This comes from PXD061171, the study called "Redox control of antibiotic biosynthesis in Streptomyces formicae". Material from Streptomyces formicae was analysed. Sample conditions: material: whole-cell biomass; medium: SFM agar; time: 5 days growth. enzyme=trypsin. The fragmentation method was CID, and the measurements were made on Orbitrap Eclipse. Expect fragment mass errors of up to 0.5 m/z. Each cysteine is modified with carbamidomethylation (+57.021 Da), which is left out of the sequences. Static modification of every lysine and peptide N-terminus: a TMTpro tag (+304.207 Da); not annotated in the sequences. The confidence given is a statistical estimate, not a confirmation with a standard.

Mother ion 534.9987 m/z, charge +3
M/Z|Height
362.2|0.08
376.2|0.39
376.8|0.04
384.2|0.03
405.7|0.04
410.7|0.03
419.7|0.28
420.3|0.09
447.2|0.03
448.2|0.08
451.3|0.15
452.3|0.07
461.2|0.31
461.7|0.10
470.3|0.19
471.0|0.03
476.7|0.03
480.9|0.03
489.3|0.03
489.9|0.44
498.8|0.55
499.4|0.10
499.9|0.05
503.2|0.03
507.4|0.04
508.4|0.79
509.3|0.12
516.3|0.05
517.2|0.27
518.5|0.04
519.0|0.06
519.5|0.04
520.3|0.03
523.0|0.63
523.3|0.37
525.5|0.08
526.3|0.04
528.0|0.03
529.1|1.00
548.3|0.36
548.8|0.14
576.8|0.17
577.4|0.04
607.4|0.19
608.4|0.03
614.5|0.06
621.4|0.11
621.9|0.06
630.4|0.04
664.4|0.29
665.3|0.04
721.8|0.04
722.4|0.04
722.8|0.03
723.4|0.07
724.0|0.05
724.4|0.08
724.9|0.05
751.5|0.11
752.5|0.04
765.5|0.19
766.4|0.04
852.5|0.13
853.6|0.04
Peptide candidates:
#1 VLPHSTGVGK, near certain
Calculated mass: 1601.9750 Da; Precursor error: -0.5 ppm; Intensity explained: 67%; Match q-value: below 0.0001; Precursor neutral mass: 1601.974 Da; Residues whose order the peaks leave open: V1-L2
Annotated peaks: precursor-H2O+++ 529.1; y2+ 508.4; b7++ 498.8; b7-H2O++ 489.9; a1+ or b4++ 376.2; b8++ 548.3; b6-H2O++ 461.2; y4+ 664.4; b5++ 419.7; b2+ 517.2; b6++ 470.3; y3+ 607.4; y5+ 765.5; b9++ 576.8; y1+ 451.3; y6+ 852.5; y2+ isotope 509.3; b4+ 751.5; b3+ 614.5; b4+ isotope 752.5; y5+ isotope 766.4; y4+ isotope 665.3; y6+ isotope 853.6; y3+ isotope 608.4